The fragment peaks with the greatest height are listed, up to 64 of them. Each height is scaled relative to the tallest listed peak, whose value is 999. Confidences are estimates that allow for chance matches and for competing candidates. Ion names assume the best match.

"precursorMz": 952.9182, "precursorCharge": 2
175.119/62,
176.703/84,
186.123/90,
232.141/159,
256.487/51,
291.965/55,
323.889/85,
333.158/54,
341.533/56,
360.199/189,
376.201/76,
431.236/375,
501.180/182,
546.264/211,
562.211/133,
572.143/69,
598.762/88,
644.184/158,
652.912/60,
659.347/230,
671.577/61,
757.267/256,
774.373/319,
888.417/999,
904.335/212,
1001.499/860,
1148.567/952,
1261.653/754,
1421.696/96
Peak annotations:
y1 +R	175.12
y2 +G	232.14
y4 +GA	360.20
y5 +A	431.24
y6 +D	546.26
y7 +L	659.35
y8 +D	774.37
y9 +N	888.42
y10 +I	1001.50
y11 +F	1148.57
y12 +L	1261.65
y13 +C[+57.0215]	1421.70
b2 +GK	186.12
b3 +M[+15.9949]	333.16
b5 +C[+47.9847]C[+57.0215]	644.18
b6 +L	757.27
b7 +F	904.34
Proposed sequence: GKM[+15.9949]C[+47.9847]C[+57.0215]LFINDLDAGAGR (prob. 90%)
Modified residues: oxidation on M3, trioxidation on C4 and carbamidomethylation on C5
Chemical formula: C76H125N23O28S3
Monoisotopic mass: 1903.8227 Da
Precursor mass error: -0.4 ppm
Share of listed intensity explained: 86%
Backbone bonds with an ion: 14 of 16
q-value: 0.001

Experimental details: Sample source (organism): Arabidopsis thaliana. Experimental condition: material: seedlings; time: 14 days; extract: anti-GFP co-immunoprecipitate. The protein sample was treated with trypsin for digestion. Which instrument? Q Exactive. Multiply charged fragments may be listed at their singly charged m/z, since the data were charge-deconvoluted.